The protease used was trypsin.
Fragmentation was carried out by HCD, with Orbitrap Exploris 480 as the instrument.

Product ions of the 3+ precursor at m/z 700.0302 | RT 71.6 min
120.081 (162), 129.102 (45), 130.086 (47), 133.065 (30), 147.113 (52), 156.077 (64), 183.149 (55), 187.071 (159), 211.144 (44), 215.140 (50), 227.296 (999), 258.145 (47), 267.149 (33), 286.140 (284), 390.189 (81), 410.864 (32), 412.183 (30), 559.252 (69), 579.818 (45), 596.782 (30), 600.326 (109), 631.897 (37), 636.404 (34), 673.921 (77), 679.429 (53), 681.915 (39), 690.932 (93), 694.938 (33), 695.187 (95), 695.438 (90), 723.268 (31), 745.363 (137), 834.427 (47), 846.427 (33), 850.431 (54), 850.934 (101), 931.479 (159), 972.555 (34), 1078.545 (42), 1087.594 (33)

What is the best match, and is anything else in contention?
GEVLPLPEANFPSFPLPHH
Match confidence: very high, 99%
Also possible: none

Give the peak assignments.
imm. F: 120.081
y1: 156.077
b2: 187.071
a3: 258.145
b3: 286.140
y3: 390.189
int PEAN: 412.183
int PEANF: 559.252
y5: 600.326
y13^2: 745.363
y7: 834.427
y15^2: 850.431
y15^2+i: 850.934
y8: 931.479
y9: 1078.545

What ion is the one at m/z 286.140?
The peak at m/z 286.140 is b3: the first 3 residues (GEV), charge 1+.